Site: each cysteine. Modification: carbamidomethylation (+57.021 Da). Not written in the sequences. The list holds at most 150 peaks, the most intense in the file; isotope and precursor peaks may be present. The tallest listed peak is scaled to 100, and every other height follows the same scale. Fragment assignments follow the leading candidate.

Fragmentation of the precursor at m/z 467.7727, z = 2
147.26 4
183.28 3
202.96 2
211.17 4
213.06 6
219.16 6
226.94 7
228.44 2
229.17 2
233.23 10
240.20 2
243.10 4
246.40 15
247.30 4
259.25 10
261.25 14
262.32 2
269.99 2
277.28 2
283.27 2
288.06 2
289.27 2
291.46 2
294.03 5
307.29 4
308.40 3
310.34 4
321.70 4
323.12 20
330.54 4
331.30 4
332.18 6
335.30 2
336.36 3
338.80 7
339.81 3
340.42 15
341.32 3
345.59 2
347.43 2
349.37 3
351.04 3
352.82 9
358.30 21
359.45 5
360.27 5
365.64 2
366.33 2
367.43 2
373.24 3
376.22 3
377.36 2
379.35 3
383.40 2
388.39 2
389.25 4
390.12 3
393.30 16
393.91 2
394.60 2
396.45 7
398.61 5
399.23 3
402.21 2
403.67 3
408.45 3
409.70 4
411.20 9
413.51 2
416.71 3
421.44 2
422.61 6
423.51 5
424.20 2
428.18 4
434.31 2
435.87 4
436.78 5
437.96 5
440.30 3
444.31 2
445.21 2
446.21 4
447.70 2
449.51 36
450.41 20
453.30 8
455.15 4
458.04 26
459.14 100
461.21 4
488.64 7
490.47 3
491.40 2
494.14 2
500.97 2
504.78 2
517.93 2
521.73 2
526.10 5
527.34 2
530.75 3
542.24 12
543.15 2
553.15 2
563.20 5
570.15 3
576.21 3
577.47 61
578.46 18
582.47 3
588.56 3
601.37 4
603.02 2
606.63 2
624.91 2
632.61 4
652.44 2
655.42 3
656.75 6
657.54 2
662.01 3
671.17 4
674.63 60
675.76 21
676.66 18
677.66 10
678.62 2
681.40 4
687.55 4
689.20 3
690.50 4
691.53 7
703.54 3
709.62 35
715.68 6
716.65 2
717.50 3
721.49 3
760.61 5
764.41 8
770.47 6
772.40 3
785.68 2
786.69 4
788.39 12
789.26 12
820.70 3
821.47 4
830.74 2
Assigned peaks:
- 147.26: y1 +K
- 340.42: b3 +LIL
- 788.39: b7
- 393.30: b4-H2O
- 577.47: b6-H3PO4
- 411.20: b4 or y7++
- 459.14: precursor-H2O++
ID: LILAS(ph)PIK
Assignment confidence: moderate, 65%
Close rivals: GGGSVIAFVK [very weak, 10%]

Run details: The sample under study is from Arabidopsis thaliana. The sample: strain: Columbia-0; genotype: wild type; time: 10 d growth, 5 min treatment; medium: modified Murashige and Skoog liquid medium with 1% sucrose; extract: soluble fraction, phosphopeptides enriched by TiO2; fraction: SCX fraction 8. Recorded on LTQ Orbitrap. Fragment m/z values are accurate only to about 0.5.